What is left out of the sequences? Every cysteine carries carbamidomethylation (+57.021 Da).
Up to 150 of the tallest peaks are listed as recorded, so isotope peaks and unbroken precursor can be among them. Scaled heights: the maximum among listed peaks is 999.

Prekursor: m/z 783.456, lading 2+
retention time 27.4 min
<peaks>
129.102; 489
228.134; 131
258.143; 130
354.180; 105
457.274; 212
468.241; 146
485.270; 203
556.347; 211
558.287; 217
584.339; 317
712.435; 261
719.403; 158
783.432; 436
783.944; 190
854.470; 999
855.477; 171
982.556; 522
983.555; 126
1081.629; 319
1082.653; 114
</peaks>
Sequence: KENIVKPAKGPQEK
Posterior probability: 90%
Modified residues: none
Calculated mass: 1564.8937 Da
Explained intensity: 86%
Bonds covered: 6 of 13
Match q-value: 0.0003
Protein: E3 ubiquitin-protein ligase RBBP6 (RBBP6, Q7Z6E9)
Neutral mass: 1564.897 Da
Identified fragments:
y1-H2O	129.10
int. NI	228.13
b2	258.14
b3-H2O	354.18
a4	457.27
b4-NH3	468.24
b4	485.27
a5	556.35
y5	558.29
b5	584.34
b6	712.44
y13++	719.40
y8	854.47
y8 iso1	855.48
y9	982.56
y9 iso1	983.56
y10	1081.63

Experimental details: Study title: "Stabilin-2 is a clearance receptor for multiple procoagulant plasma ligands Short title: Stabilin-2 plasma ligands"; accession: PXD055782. Taxonomy: Homo sapiens. Experimental condition: material: cultured cells incubated with human plasma; treatment: human plasma and biotin (TurboID proximity labeling); extract: streptavidin pull-down of biotinylated proteins. The protein sample was treated with trypsin for digestion. Fragmentation: HCD; instrument: Q Exactive.